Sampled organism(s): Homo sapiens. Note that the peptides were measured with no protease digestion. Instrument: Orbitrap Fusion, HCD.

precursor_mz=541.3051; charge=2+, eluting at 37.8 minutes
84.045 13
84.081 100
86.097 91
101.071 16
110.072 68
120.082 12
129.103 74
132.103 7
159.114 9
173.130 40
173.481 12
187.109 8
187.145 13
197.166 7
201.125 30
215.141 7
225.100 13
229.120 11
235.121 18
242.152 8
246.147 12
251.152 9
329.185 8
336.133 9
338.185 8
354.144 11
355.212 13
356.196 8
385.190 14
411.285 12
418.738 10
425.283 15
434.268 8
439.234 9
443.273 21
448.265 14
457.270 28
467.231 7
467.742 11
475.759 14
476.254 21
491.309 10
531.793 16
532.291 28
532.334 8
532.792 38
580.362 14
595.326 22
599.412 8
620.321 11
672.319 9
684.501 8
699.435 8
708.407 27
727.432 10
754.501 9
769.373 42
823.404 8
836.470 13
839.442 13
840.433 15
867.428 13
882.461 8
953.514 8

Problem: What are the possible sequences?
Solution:
* KLESHLQNL - near certain

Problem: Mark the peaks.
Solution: 132.103 -> y1 +L; 246.147 -> y2 +N; 356.196 -> y6^2; 840.433 -> y7 +E; 953.514 -> y8 +L; 595.326 -> b5; 708.407 -> b6 +L; 836.470 -> b7 +Q; 418.738 -> b7^2; 475.759 -> b8^2 +N; 229.120 -> y2-NH3; 823.404 -> y7-NH3; 532.792 -> precursor-NH3^2; 336.133 -> int ESH-H2O; 338.185 -> int SHL; 354.144 -> int ESH; 467.231 -> int LESH; 84.045 -> imm E-H2O; 84.081 -> imm K-NH3; 86.097 -> imm L/I; 101.071 -> imm Q; 110.072 -> imm H

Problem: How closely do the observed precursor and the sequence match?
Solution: The deviation from the calculated m/z of 541.3037 is +2.7 ppm.

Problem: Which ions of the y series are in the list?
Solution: y1, y2, y6, y7 and y8.

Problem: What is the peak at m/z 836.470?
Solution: For m/z 836.470, the assignment is b7: the first 7 residues (KLESHLQ), charge 1+.